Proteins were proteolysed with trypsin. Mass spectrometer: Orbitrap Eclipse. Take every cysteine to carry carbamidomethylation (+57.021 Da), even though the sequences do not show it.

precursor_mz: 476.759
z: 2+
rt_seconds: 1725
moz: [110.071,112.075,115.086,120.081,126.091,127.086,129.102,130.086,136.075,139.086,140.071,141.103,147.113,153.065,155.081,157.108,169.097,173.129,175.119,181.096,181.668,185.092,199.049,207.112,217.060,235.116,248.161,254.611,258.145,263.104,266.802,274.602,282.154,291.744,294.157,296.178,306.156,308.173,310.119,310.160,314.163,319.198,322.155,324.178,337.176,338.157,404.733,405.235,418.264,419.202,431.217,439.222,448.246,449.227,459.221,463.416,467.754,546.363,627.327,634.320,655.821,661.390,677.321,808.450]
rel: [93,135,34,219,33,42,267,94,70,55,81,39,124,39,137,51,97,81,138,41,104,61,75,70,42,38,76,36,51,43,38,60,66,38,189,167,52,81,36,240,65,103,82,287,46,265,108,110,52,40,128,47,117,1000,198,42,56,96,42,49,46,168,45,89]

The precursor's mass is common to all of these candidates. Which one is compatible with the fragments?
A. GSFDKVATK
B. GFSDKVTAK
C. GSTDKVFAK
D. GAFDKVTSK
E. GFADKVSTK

Answer: A, GSFDKVATK. b and y ions matched to peaks: 10 for A, 7 for B, 4 for C, 2 for D and 3 for E.

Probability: 0.99
Peaks accounted for: 120.081 [immonium F] | 129.102 [y1-H2O] | 130.086 [y1-NH3] | 147.113 [y1] | 248.161 [y2] | 319.198 [y3] | 404.733 [y7++] | 405.235 [y7++ M+1] | 418.264 [y4] | 448.246 [y8++] | 467.754 [p-H2O++] | 546.363 [y5] | 634.320 [b6] | 661.390 [y6] | 808.450 [y7]